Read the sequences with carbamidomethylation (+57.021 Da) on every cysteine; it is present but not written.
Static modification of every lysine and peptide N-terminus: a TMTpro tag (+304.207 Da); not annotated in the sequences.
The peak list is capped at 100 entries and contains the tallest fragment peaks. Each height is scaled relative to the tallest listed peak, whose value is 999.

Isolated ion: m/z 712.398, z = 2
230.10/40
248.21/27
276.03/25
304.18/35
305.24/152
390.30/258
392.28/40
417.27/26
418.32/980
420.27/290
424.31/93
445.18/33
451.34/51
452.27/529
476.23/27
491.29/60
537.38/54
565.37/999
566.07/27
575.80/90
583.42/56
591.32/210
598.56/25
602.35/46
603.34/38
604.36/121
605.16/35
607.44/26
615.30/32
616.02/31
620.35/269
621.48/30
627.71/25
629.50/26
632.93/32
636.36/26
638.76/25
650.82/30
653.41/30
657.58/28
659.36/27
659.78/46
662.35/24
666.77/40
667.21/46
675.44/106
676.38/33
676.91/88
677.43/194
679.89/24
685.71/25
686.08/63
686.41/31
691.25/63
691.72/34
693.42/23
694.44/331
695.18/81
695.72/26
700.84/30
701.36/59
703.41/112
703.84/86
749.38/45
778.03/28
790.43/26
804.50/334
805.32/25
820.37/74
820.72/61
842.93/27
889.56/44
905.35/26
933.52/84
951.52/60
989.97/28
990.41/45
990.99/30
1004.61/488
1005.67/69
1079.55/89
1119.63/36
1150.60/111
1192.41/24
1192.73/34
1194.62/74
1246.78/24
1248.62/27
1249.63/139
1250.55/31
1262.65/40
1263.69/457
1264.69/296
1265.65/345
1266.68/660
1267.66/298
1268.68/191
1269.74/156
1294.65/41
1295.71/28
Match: DALAEFQAVR
Estimated confidence: secure, 99%
Bond coverage: 9 of 9; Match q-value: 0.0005; From protein: Tryptophan halogenase (KY5_7454, A0A291QLN3); Residues: 504-513; Organism: Streptomyces formicae; Measured neutral mass: 1422.781 Da; Order not shown by the fragments: none
Assigned peaks: 620.35 = y5+, 749.38 = y6+, 820.37 = y7+, 933.52 = y8+, 1004.61 = y9+, 420.27 = b1+, 491.29 = b2+, 604.36 = b3+, 675.44 = b4+, 804.50 = b5+, 951.52 = b6+, 1079.55 = b7+, 1150.60 = b8+, 1249.63 = b9+, 602.35 = y5-H2O+, 392.28 = a1+, 703.41 = precursor-H2O++, 621.48 = y5+ isotope, 676.38 = b4+ isotope, 805.32 = b5+ isotope, 1005.67 = y9+ isotope, 1250.55 = b9+ isotope

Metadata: Organism of origin: Streptomyces formicae. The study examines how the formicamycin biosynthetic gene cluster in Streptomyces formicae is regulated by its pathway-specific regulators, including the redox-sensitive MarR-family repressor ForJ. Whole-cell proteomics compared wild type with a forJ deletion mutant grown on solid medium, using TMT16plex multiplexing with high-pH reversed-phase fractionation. Sample details: material: whole-cell biomass; medium: SFM agar; time: 5 days growth. enzyme=trypsin. Instrument: Orbitrap Eclipse; fragmentation: CID. Fragments were measured at unit resolution, so match them within 0.5 m/z.